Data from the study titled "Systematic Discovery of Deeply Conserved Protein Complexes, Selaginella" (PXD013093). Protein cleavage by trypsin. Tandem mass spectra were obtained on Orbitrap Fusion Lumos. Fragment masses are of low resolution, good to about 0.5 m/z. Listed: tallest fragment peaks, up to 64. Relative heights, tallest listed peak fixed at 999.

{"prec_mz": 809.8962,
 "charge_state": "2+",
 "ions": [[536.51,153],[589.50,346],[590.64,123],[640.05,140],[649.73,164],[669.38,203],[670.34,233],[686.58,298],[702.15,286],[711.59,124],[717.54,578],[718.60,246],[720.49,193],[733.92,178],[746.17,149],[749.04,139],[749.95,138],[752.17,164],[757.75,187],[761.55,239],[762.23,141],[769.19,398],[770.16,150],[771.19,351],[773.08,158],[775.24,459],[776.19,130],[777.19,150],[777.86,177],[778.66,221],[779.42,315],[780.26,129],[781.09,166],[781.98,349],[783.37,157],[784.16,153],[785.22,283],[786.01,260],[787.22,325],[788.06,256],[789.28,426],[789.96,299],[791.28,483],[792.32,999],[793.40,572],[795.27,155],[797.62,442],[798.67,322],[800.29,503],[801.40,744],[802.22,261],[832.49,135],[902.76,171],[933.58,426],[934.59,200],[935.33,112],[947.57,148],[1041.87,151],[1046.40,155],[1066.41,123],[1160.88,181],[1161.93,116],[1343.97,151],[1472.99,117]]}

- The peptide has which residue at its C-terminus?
  Lysine, written K.

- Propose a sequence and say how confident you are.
  SELENLTDKPSEEK, 0.99

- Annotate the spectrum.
  - y5, 589.50
- y6, 717.54
- y7, 832.49
- y8, 933.58
- y10, 1160.88
- y12++, 702.15
- b6, 686.58
- b13, 1472.99
- b6-NH3, 669.38
- y5 isotope, 590.64
- y6 isotope, 718.60
- y8 isotope, 934.59
- y10 isotope, 1161.93

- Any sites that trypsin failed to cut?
  Missed cleavages: none.

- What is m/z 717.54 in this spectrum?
  m/z 717.54, ion y6, the last 6 residues (KPSEEK), charge 1+.